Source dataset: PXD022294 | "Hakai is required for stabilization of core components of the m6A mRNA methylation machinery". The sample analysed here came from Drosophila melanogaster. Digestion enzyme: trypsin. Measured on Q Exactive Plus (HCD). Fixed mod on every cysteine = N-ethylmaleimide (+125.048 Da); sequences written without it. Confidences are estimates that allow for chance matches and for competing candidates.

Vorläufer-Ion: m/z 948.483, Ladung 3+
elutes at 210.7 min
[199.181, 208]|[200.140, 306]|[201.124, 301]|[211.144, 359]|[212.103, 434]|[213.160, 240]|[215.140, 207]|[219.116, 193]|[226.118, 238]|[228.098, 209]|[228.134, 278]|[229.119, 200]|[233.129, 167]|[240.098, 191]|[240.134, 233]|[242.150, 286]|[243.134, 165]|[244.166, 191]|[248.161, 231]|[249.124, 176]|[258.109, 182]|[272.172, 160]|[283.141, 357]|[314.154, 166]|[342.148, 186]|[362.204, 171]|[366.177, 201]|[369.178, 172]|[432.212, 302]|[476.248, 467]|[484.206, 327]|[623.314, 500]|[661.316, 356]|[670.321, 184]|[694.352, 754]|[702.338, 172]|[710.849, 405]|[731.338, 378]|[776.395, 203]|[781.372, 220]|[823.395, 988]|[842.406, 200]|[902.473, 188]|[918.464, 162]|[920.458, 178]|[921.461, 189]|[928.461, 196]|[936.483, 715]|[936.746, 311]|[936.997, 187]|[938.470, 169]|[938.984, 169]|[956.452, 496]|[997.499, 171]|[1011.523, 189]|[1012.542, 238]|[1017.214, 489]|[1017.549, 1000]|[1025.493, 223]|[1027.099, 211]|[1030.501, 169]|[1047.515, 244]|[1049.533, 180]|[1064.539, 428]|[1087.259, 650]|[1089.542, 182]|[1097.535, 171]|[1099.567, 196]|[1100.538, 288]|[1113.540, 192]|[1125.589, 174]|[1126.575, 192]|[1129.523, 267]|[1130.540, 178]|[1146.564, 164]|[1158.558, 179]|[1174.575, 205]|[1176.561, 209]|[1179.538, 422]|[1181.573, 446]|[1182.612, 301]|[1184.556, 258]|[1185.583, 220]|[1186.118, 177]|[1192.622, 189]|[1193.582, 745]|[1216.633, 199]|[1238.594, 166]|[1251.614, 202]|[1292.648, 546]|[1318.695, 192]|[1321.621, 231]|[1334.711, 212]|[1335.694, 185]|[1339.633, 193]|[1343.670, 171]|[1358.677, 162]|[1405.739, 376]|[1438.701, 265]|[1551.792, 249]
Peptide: AKTLCEANPNATVLVEQLEAFNNTK (99%)
PTMs: only the fixed ones
Explained intensity: 37%
Explained peaks:
y2 248.16
y3 362.20
y4 476.25
y5 623.31
y6 694.35
y7 823.40
y8 936.48
y9 1064.54
y10 1193.58
y11 1292.65
y12 1405.74
b2 200.14
b7 842.41
b8 956.45
b11 1238.59
b12 1339.63
b12²⁺ 670.32
b13 1438.70
b14 1551.79
b14²⁺ 776.40
y8-H2O 918.46
y9-NH3 1047.52
y10-NH3 1176.56
b12-H2O 1321.62
b12-H2O²⁺ 661.32
b13-H2O²⁺ 710.85
a8 928.46
int(ANP) 283.14